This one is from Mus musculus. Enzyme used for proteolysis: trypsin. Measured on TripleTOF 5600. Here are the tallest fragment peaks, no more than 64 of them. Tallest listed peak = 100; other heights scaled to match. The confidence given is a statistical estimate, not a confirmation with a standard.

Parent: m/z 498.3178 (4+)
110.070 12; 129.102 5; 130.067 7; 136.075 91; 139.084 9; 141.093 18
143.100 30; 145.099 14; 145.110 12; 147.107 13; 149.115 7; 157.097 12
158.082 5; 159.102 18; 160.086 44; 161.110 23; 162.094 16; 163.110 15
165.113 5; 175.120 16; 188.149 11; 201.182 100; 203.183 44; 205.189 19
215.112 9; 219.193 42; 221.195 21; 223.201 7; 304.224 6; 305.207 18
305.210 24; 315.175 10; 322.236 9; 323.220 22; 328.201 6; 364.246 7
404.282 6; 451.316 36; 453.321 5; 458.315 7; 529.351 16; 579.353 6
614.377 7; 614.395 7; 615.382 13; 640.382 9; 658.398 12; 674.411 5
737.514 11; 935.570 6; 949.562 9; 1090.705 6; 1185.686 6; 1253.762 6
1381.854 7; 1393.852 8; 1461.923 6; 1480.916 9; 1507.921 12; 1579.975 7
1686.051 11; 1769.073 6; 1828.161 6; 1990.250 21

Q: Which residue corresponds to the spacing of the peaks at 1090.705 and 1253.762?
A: The residue mass of tyrosine (Y) is 163.063, which matches the gap of 163.057.

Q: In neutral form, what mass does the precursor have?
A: 1989.242 Da. Working: subtract the proton mass 1.00728 from the m/z, then multiply by 4.

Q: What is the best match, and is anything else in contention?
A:
1. [iTRAQ8plex]-K[iTRAQ8plex]YK[iTRAQ8plex]EALLGR (99%)

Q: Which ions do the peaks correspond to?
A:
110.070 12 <unassigned>; 129.102 5 <unassigned>; 130.067 7 <unassigned>; 136.075 91 <immonium Y>; 139.084 9 <unassigned>; 141.093 18 <unassigned>
143.100 30 <unassigned>; 145.099 14 <unassigned>; 145.110 12 <unassigned>; 147.107 13 <unassigned>; 149.115 7 <unassigned>; 157.097 12 <unassigned>
158.082 5 <unassigned>; 159.102 18 <unassigned>; 160.086 44 <unassigned>; 161.110 23 <unassigned>; 162.094 16 <unassigned>; 163.110 15 <unassigned>
165.113 5 <unassigned>; 175.120 16 <y1>; 188.149 11 <unassigned>; 201.182 100 <unassigned>; 203.183 44 <unassigned>; 205.189 19 <unassigned>
215.112 9 <y2-NH3>; 219.193 42 <unassigned>; 221.195 21 <unassigned>; 223.201 7 <unassigned>; 304.224 6 <unassigned>; 305.207 18 <unassigned>
305.210 24 <unassigned>; 315.175 10 <unassigned>; 322.236 9 <unassigned>; 323.220 22 <unassigned>; 328.201 6 <y3-NH3>; 364.246 7 <unassigned>
404.282 6 <unassigned>; 451.316 36 <unassigned>; 453.321 5 <unassigned>; 458.315 7 <y4>; 529.351 16 <y5>; 579.353 6 <unassigned>
614.377 7 <unassigned>; 614.395 7 <unassigned>; 615.382 13 <unassigned>; 640.382 9 <y6-H2O>; 658.398 12 <y6>; 674.411 5 <unassigned>
737.514 11 <b1>; 935.570 6 <unassigned>; 949.562 9 <unassigned>; 1090.705 6 <y7>; 1185.686 6 <unassigned>; 1253.762 6 <y8>
1381.854 7 <unassigned>; 1393.852 8 <unassigned>; 1461.923 6 <b4>; 1480.916 9 <unassigned>; 1507.921 12 <unassigned>; 1579.975 7 <unassigned>
1686.051 11 <unassigned>; 1769.073 6 <unassigned>; 1828.161 6 <unassigned>; 1990.250 21 <unassigned>

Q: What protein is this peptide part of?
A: Rho GDP-dissociation inhibitor 1 (Arhgdia, Q99PT1), residues 50 to 58.